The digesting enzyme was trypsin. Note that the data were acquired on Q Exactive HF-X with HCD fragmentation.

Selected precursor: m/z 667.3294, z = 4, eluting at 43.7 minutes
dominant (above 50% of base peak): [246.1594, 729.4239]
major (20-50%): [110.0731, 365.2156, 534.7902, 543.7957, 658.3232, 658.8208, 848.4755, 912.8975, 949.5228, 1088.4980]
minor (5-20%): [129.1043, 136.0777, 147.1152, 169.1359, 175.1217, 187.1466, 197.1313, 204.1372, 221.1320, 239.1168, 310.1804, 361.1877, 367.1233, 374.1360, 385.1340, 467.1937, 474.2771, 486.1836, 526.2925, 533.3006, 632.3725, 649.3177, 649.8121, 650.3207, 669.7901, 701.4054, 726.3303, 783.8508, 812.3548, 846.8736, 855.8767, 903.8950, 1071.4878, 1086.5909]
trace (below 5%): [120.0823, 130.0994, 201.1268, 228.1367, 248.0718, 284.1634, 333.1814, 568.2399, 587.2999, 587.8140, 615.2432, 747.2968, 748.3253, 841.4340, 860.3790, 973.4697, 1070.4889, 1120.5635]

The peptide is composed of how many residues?
The peptide has 25 residues.

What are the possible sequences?
DDVHTSDGREPEIN[Deamidated]GSNIPVSIEGK, probability 98%

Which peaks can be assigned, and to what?
110.0731 [imm. H], 129.1043 [y1-H2O], 147.1152 [y1], 204.1372 [y2], 284.1634 [internal PVS], 333.1814 [y3], 365.2156 [y7++], 374.1360 [internal N[Deamidated]GSN], 467.1937 [b4], 526.2925 [internal PVSIE], 533.3006 [y5], 568.2399 [b5], 632.3725 [y6], 669.7901 [b12++], 726.3303 [b13++], 729.4239 [y7], 783.8508 [b14++], 812.3548 [b15++], 846.8736 [b16-H2O++], 855.8767 [b16++], 903.8950 [b17-H2O++], 912.8975 [b17++]

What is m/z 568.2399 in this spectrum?
The ion b5 accounts for m/z 568.2399: the first 5 residues (DDVHT), charge 1+.

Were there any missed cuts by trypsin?
The sequence shows 1: after R9.

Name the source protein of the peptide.
Bifunctional protein PyrR (pyrR, A0AAW9JTK8, Carnobacterium maltaromaticum), residues 76 to 100.